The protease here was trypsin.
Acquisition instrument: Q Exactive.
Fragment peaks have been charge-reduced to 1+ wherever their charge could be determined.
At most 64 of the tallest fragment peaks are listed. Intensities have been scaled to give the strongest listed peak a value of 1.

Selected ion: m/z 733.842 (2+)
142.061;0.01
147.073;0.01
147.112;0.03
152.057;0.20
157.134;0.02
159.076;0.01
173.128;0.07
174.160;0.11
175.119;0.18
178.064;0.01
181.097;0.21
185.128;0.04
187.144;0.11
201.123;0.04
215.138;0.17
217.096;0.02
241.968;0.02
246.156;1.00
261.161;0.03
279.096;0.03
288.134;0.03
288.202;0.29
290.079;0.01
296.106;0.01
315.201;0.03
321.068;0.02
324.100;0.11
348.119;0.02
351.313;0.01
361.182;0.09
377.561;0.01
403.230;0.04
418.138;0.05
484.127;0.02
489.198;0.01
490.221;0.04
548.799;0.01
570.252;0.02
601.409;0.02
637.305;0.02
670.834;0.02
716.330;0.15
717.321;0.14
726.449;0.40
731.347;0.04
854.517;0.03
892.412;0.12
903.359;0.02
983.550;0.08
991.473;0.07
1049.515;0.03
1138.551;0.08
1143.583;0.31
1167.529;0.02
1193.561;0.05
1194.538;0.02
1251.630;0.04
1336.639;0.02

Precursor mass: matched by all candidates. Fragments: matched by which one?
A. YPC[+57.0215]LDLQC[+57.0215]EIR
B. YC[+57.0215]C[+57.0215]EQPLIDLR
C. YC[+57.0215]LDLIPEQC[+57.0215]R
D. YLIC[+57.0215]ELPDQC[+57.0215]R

B, that is, YC[+57.0215]C[+57.0215]EQPLIDLR. b and y ions matched to peaks: 2 for A, 9 for B, 3 for C and 1 for D.

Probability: 99%
Identified fragments: {"175.119": "y1", "288.202": "y2", "403.230": "y3", "315.201": "y5(2+)", "726.449": "y6", "983.550": "y8", "1143.583": "y9", "324.100": "b2", "484.127": "b3", "296.106": "a2", "418.138": "internal C[+57.0215]EQ"}